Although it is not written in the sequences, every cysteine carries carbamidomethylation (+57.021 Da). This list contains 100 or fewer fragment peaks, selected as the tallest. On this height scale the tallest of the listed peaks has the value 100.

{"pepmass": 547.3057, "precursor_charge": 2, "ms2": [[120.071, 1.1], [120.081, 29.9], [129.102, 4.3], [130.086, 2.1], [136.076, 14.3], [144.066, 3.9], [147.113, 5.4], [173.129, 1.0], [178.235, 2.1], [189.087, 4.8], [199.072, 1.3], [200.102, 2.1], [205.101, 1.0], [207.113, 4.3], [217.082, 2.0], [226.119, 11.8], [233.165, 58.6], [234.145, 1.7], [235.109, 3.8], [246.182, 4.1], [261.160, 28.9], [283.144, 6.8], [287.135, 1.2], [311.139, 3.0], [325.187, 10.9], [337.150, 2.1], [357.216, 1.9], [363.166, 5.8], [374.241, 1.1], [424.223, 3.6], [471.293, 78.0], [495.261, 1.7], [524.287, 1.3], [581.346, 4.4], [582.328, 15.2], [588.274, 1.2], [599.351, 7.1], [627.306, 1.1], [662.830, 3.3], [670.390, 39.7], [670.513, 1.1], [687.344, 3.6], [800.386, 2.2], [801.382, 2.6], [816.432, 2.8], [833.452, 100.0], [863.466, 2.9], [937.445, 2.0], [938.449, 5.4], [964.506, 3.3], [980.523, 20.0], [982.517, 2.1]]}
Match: LFYAQPQVK - 99%
Mods: none | Molecular formula: C53H80N12O13 | Precursor error: +0.1 ppm | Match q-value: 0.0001 | Source protein: Uncharacterized protein LOC113504913 (LOC113504913, A0A7E5WSE6) | Protein positions: 290-298 | Organism: Trichoplusia ni | Observed mass: 1092.597 Da
Interpreted peaks: 833.452 y7 | 471.293 y4 | 233.165 a2 | 670.390 y6 | 120.081 imm. F | 261.160 b2 | 980.523 y8 | 582.328 y5-NH3 | 136.076 imm. Y | 226.119 QP internal | 325.187 PQV internal | 599.351 y5 | 283.144 FY-CO internal | 363.166 YAQ internal | 147.113 y1 | 207.113 YA-CO internal | 129.102 y1-H2O | 246.182 y2 | 235.109 YA internal | 424.223 b3 | 311.139 FY internal | 816.432 y7-NH3 | 130.086 y1-NH3 | 200.102 AQ internal | 357.216 y3-NH3 | 495.261 b4 | 374.241 y3

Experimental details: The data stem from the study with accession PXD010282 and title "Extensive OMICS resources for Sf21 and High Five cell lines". The study covers Spodoptera frugiperda and Trichoplusia ni. Experimental condition: strain: High Five; material: cells; extract: tryptic peptides, high pH reversed-phase prefractionated; method: MaxQuant Andromeda peak list, HCD FTMS. Protein digestion was performed with trypsin. Fragment m/z values are singly charged equivalents where a charge could be assigned, and as recorded otherwise.